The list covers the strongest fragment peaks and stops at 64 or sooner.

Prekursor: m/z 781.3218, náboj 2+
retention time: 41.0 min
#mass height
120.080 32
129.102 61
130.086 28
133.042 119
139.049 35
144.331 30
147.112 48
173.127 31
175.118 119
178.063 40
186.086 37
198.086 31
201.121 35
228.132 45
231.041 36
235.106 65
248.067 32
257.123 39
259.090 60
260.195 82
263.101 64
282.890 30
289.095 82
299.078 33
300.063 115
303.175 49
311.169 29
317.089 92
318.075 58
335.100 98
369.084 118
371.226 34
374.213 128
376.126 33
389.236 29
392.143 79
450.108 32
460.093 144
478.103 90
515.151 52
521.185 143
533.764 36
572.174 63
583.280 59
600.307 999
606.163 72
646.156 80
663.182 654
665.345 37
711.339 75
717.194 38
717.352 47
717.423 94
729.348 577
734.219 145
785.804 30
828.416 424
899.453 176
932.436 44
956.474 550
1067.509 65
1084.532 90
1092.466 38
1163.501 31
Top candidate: unassigned
Observed mass: 1560.629 Da

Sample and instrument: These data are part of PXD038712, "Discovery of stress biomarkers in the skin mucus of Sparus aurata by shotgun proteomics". The sample was prepared from Sparus aurata. Recorded for this sample: material: skin mucus; treatment: hypoxia. Digestion of the proteins employed trypsin. Instrument = Q Exactive.